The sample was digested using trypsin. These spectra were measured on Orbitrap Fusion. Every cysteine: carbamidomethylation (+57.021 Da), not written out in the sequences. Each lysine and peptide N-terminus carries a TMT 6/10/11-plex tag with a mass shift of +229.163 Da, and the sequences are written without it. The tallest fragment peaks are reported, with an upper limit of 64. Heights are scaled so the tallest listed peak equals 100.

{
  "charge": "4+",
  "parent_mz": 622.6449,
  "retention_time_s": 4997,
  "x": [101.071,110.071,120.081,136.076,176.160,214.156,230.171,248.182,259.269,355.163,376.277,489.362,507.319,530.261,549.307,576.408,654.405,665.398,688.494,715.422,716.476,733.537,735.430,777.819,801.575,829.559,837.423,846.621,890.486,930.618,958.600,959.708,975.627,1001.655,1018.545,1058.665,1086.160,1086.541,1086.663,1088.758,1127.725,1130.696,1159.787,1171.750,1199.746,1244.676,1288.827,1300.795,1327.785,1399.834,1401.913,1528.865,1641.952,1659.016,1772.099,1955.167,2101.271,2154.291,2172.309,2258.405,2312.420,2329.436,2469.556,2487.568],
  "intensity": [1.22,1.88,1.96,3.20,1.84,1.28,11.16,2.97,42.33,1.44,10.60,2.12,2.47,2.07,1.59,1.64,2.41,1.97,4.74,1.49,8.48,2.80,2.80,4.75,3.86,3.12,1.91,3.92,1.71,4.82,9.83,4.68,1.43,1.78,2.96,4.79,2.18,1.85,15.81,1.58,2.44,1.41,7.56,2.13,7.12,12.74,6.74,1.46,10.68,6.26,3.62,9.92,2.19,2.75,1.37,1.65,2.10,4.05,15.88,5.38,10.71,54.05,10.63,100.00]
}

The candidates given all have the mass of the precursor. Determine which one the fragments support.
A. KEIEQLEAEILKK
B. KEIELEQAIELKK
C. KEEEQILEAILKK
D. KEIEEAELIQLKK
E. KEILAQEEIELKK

It's A: KEIEQLEAEILKK.

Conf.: high, 99%
Peak annotations:
101.071 → imm Q
230.171 → whole tag
376.277 → y1
716.476 → b2
733.537 → y2
829.559 → b3
846.621 → y3
958.600 → b4
959.708 → y4
1058.665 → a5
1086.663 → b5
1088.758 → y5
1159.787 → y6
1171.750 → a6
1199.746 → b6
1288.827 → y7
1399.834 → b8
1401.913 → y8
1528.865 → b9
1641.952 → b10
1659.016 → y10
1772.099 → y11
2487.568 → precursor